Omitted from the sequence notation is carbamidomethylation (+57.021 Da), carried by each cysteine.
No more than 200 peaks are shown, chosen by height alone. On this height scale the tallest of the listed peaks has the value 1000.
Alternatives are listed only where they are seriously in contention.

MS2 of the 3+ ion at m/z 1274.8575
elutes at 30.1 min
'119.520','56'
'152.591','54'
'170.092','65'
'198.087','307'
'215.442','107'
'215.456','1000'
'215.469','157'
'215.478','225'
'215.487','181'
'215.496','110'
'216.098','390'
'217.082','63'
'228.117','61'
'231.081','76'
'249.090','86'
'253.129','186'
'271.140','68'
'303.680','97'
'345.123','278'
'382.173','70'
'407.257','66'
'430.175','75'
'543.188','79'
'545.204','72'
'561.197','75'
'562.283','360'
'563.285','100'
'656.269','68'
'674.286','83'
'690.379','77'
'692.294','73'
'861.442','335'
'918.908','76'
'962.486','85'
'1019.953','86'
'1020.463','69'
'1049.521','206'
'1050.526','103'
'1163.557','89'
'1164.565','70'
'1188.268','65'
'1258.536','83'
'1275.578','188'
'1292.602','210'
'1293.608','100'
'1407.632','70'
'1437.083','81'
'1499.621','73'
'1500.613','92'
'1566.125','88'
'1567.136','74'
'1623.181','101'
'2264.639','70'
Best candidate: GGTM(+15.99)TDLDEQEDESMETTGKDEDENSTGNKGEQTK
Match confidence: 0.90
Next best: n/a
Mods: oxidation on M4
Molecular formula: C147H236N42O73S2
Monoisotopic mass: 3821.5487 Da
Error: +0.5 ppm
Cleavages seen: 12 of 34
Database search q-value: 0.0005
Taxon: Homo sapiens
Measured neutral mass: 3821.551 Da
Residues the ladder does not order: G1-T3, M4-L7, D8-E16, G19-E22, G28-N29, G31-K35
Labelled peaks: 198.087 [b3-H2O]; 216.098 [b3]; 217.082 [int TD]; 231.081 [int TM(+15.99)-H2O]; 249.090 [int TM(+15.99)]; 345.123 [b4-H2O]; 561.197 [b6-H2O]; 562.283 [y5]; 563.285 [y5+i]; 674.286 [b7-H2O]; 690.379 [y6]; 692.294 [b7]; 861.442 [y8]; 918.908 [y17(2+)]; 962.486 [y9]; 1019.953 [y19(2+)]; 1020.463 [y19(2+)+i]; 1049.521 [y10]; 1050.526 [y10+i]; 1163.557 [y11]; 1164.565 [y11+i]; 1292.602 [y12]; 1293.608 [y12+i]; 1407.632 [y13]; 1499.621 [y27-H2O(2+)]; 1566.125 [y28(2+)]

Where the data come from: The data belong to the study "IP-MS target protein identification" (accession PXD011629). Experimental condition: material: SDS-PAGE gel band of immunoprecipitate; treatment: immunoprecipitation with monoclonal antibody; extract: antibody pull-down, in-gel digest. Proteolytic enzyme: trypsin. For these spectra the fragmentation method was HCD.